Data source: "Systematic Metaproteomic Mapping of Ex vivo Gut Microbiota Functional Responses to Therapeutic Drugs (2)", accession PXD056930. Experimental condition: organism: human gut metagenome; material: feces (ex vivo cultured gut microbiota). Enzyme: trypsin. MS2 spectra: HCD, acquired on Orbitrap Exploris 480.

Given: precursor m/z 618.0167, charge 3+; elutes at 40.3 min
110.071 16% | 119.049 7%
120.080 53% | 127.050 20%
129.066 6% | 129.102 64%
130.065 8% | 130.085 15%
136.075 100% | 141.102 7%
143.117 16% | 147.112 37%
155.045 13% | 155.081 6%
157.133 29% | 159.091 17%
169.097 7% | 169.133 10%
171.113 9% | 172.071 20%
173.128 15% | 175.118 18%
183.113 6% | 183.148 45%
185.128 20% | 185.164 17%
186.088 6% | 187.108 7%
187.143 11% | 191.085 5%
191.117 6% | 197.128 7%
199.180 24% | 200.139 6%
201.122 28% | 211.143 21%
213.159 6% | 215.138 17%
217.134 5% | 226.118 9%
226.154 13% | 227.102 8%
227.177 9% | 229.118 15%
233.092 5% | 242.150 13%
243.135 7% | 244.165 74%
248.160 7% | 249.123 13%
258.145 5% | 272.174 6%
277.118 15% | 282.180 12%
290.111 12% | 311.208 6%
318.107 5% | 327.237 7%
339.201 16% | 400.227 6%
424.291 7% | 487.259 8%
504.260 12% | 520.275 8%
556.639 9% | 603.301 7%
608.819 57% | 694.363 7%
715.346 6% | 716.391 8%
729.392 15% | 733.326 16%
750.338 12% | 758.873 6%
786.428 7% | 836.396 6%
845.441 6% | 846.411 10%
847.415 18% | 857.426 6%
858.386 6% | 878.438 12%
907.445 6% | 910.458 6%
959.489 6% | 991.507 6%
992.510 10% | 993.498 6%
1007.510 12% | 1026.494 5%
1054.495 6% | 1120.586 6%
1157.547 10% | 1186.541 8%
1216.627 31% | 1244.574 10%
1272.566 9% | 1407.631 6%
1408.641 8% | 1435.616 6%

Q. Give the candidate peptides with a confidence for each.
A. IAPLAGIPGAIKDNIC[Carbamidomethyl]TK
Reliability: 99%
Other contenders: -

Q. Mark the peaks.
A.
y(1)	147.112
y(2)	248.160
y(6)	750.338
y(7)	878.438
y(11)	1216.627
y(11)++	608.819
y(14)++	729.392
y(16)+++	556.639
b(2)	185.128
b(3)	282.180
y(1)-H2O	129.102
y(1)-NH3	130.085
y(8)-H2O++	487.259
a(2)	157.133
Likely also present: EFLLDMSPAGR, 2+, precursor 618.31. Ions: y(1) 175.118, b(2) 277.118, y(4) 400.227, y(7) 733.326, y(8) 846.411, y(9) 959.489